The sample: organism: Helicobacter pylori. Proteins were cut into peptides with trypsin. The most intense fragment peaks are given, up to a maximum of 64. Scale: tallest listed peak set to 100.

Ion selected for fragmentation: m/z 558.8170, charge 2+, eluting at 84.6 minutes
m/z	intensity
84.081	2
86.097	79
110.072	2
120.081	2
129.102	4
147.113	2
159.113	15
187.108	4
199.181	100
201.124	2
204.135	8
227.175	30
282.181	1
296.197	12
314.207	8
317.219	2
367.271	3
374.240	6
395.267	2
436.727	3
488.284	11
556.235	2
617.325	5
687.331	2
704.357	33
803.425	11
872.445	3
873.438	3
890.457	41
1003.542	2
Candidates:
  LLSVSENGLGK, 99%
Chemical formula: C48H85N13O17
Precursor mass error: +0.7 ppm
Share of listed intensity explained: 94%
Backbone bonds with an ion: 10 of 10
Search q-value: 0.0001
Protein: DNA gyrase subunit A (gyrA, P48370)
Location: 714-724
Organism: Helicobacter pylori
Measured neutral mass: 1115.619 Da
What each peak is: imm K-NH3 (84.081); imm L/I (86.097); y1-H2O (129.102); y1 (147.113); y2-NH3 (187.108); a2 (199.181); internal LS (201.124); y2 (204.135); b2 (227.175); b3-H2O (296.197); b3 (314.207); y3 (317.219); y4 (374.240); b4-H2O (395.267); y9-H2O++ (436.727); y5 (488.284); y6 (617.325); y7-NH3 (687.331); y7 (704.357); y8 (803.425); y9-H2O (872.445); y9-NH3 (873.438); y9 (890.457); y10 (1003.542)